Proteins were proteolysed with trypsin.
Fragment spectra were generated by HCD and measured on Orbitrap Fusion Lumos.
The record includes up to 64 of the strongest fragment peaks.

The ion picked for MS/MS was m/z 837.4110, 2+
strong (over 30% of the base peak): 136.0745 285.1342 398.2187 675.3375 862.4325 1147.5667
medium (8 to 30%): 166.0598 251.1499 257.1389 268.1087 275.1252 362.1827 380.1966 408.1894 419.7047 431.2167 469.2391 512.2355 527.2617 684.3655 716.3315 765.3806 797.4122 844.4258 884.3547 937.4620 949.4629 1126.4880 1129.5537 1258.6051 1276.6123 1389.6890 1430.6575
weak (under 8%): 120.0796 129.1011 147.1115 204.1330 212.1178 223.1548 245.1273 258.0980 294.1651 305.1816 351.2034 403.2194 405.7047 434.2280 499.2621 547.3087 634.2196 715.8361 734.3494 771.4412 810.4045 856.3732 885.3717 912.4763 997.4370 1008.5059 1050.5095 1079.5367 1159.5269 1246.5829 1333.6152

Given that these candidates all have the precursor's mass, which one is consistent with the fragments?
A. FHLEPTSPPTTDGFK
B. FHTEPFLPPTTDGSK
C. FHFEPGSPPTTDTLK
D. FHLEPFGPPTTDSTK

A, peptide FHLEPTSPPTTDGFK. Match counts for b and y ions: 12 for A, 3 for B, 3 for C and 8 for D.

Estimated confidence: very strong
Peak assignments:
m/z 147.1115: y(1)
m/z 351.2034: y(3)
m/z 765.3806: y(7)
m/z 862.4325: y(8)
m/z 949.4629: y(9)
m/z 1050.5095: y(10)
m/z 1147.5667: y(11)
m/z 1276.6123: y(12)
m/z 1389.6890: y(13)
m/z 285.1342: b(2)
m/z 398.2187: b(3)
m/z 527.2617: b(4)
m/z 129.1011: y(1)-H2O
m/z 844.4258: y(8)-H2O
m/z 1129.5537: y(11)-H2O
m/z 1258.6051: y(12)-H2O
m/z 257.1389: a(2)
m/z 223.1548: int(HL-CO)
m/z 251.1499: int(HL)
m/z 512.2355: int(PPTTD)
m/z 120.0796: imm F